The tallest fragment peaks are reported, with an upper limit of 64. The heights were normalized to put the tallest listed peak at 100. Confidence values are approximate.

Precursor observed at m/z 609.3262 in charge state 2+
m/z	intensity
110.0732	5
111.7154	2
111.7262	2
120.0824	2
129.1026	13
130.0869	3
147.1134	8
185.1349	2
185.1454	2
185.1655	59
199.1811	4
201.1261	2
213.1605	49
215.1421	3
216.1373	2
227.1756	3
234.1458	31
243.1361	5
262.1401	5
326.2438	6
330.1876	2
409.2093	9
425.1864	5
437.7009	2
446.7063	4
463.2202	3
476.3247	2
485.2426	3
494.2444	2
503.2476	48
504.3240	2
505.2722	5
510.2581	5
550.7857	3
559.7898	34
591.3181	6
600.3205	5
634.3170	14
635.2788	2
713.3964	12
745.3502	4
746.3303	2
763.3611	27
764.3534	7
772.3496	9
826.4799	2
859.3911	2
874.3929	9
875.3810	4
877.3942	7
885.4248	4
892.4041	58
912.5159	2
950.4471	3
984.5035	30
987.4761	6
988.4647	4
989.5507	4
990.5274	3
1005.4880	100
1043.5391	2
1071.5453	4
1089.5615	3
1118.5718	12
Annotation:
ion	m/z
y1-H2O	129.1026
y1-NH3	130.0869
y1	147.1134
a2	185.1655
internal LL-CO	199.1811
b2	213.1605
y2-H2O	216.1373
internal LL	227.1756
y2	234.1458
internal LE	243.1361
b3	326.2438
y7-H2O++	437.7009
y7++	446.7063
y8-H2O++	494.2444
y8++	503.2476
y4	505.2722
y9-H2O++	550.7857
y9++	559.7898
prec-H2O++	600.3205
y5	634.3170
y6-H2O	745.3502
y6-NH3	746.3303
y6	763.3611
y7-H2O	874.3929
y7-NH3	875.3810
y7	892.4041
b8	984.5035
y8-H2O	987.4761
y8-NH3	988.4647
y8	1005.4880
a9	1043.5391
b9	1071.5453
y9	1118.5718
Candidates:
* VLLEEERDSK [99%]
Modifications: none
Theoretical neutral mass: 1216.6299 Da
Cleavages seen: 8 of 9
Source protein: Small ribosomal subunit protein bS1 (rpsA, Q726F8)

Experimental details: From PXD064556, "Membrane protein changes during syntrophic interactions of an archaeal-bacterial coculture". Species listed for the study: Nitratidesulfovibrio vulgaris str. Hildenborough and Methanococcus maripaludis S2. Conditions of this sample: material: whole cells; medium: CCMA medium, anaerobic, 37 °C; time: stationary phase. Proteolysis was carried out with trypsin. Tandem mass spectra were obtained on Orbitrap Exploris 480 by means of HCD fragmentation.